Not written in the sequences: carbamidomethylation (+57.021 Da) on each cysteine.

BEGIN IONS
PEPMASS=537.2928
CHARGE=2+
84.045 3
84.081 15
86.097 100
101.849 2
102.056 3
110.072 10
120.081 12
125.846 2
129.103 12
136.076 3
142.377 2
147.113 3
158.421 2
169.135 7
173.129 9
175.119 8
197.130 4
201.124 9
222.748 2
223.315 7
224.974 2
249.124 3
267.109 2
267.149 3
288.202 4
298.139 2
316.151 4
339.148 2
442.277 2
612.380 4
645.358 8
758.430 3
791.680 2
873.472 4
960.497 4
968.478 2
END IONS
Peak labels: 175.119 is y1, 288.202 is y2, 645.358 is y5, 758.430 is y6, 873.472 is y7, 960.497 is y8, 201.124 is b2, 316.151 is b3, 298.139 is b3-18, 173.129 is a2, 84.045 is immonium E-18, 86.097 is immonium L/I, 102.056 is immonium E
Likeliest peptide: ISDIVEELR (prob. 99%)
Modified residues: none
Elemental formula: C46H80N12O17
Calculated monoisotopic mass: 1072.5764 Da
Bond coverage: 6 of 8
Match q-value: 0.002
Source protein: Protein kinase C-like (SMACR_04666, A0A8S8ZTD4)
Location: 333-341
Species: Sordaria macrospora
Neutral mass: 1072.571 Da
Order taken from the database: V5-E7

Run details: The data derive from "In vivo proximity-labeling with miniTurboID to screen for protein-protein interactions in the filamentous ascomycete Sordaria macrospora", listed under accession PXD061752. Sample source (organism): Sordaria macrospora. Experimental condition: material: mycelium, biotin affinity-enriched proteins; medium: Biomalt maize medium. The proteins had been digested by trypsin. These spectra were measured on Q Exactive HF. The peak lists were processed by MaxQuant, which moves fragments of known charge to their 1+ m/z.